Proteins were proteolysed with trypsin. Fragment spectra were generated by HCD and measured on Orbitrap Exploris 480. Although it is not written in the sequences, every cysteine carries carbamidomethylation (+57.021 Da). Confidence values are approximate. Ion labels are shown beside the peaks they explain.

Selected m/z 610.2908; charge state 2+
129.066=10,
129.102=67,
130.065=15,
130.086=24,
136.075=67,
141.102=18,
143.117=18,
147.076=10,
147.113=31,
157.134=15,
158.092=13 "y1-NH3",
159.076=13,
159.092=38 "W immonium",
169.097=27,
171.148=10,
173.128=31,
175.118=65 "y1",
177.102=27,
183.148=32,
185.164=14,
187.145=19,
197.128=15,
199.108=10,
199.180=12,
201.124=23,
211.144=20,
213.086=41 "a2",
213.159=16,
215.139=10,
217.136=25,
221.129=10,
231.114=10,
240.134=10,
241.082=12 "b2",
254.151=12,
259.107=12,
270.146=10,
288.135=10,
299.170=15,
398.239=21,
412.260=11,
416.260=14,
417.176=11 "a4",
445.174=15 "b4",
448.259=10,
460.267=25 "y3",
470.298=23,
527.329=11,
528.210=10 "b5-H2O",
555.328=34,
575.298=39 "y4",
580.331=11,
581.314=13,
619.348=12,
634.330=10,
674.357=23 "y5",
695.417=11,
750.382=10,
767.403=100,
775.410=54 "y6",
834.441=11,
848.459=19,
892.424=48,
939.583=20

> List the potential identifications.
(-17.03)-QEGFTVDWVR
Probability correct: 99%
Could also be: none in contention

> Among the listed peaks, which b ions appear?
b2 and b4.

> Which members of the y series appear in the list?
y1, y3, y4, y5 and y6.

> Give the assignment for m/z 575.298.
m/z 575.298 is due to y4, that is, the last 4 residues (DWVR), charge 1+.

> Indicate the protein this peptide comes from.
Two component transcriptional regulator, winged helix family (Rmet_5798, Q1LB19), residues 22 to 31.